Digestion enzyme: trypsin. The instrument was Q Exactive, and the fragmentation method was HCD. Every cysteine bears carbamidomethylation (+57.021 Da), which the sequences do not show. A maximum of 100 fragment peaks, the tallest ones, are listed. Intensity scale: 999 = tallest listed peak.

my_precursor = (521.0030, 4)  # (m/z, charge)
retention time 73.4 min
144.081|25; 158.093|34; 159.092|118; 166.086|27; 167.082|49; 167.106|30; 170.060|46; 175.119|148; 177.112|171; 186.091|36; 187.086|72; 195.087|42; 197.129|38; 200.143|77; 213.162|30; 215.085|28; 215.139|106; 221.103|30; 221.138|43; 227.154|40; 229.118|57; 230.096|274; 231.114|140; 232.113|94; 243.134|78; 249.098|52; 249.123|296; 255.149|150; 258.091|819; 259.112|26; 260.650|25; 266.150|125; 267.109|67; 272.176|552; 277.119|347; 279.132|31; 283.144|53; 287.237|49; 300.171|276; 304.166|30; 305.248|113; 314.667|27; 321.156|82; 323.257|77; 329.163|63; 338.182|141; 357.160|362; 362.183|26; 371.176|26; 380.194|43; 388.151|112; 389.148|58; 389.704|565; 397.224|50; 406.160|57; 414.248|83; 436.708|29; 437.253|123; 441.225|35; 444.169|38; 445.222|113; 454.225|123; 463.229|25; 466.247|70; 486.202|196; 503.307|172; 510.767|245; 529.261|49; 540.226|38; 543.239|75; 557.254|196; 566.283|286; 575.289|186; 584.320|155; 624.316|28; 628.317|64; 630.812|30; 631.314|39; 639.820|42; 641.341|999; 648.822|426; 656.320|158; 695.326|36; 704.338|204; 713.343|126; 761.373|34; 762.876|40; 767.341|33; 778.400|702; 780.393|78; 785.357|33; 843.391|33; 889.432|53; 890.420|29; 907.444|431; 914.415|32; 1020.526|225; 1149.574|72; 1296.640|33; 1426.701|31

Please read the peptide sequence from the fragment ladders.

The precursor, m/z 521.0030 with charge state 4+, has neutral mass 2079.983 Da.

The y series goes from the C-terminus, and its starting value is water plus a proton (19.018):
y1 175.119: +156.101 = R
y2 338.182: +163.063 = Y
y3 437.253: +99.071 = V
y4 584.320: +147.067 = F
y5 641.341: +57.021 = G
y6 778.400: +137.059 = H
y7 907.444: +129.044 = E
y8 1020.526: +113.082 = L/I
y9 1149.574: +129.048 = E
y10 1296.640: +147.066 = F
Last y ion to MH+: 784.35 = a gap (residues unknown)

b ladder as read from the N-terminus, with a proton (1.007) as the base:
b2 300.171: +299.164 = a gap, perhaps L/I + W
b3 397.224: +97.053 = P
b4 557.254: +160.030 = C(+57.02)
b5 656.320: +99.066 = V

The complement of y 1296.640 lies 129.04 from b 656.320: E

These singly charged ions give only part of the sequence: [299.164 Da]PCVEFELEHGFVYR. L stands for leucine or isoleucine, which have the same mass.

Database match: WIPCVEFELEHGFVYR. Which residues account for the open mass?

WI weighs 299.163, for the gap of 299.164.
The whole peptide comes to 2079.988 Da, against 2079.983 measured.

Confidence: secure, 99%
Ion assignments:
175.12  y1
338.18  y2
437.25  y3
584.32  y4
641.34  y5
778.40  y6
389.70  y6++
907.44  y7
454.23  y7++
1020.53  y8
510.77  y8++
1149.57  y9
575.29  y9++
1296.64  y10
648.82  y10++
713.34  y11++
762.88  y12++
300.17  b2
397.22  b3
557.25  b4
656.32  b5
158.09  y1-NH3
321.16  y2-NH3
624.32  y5-NH3
761.37  y6-NH3
889.43  y7-H2O
890.42  y7-NH3
445.22  y7-H2O++
566.28  y9-H2O++
639.82  y10-H2O++
704.34  y11-H2O++
272.18  a2
529.26  a4
195.09  internal-HG
215.14  internal-EL-CO
229.12  internal-VE
230.10  internal-PC-CO
243.13  internal-EL
249.10  internal-EH-H2O
249.12  internal-EF-CO
258.09  internal-PC
267.11  internal-EH
277.12  internal-EF
304.17  internal-GFV
357.16  internal-PCV
362.18  internal-LEH-H2O
371.18  internal-IPC
380.19  internal-LEH
388.15  internal-EFE-H2O
389.15  internal-CVE
406.16  internal-EFE
441.23  internal-HGFV
486.20  internal-PCVE
159.09  W immonium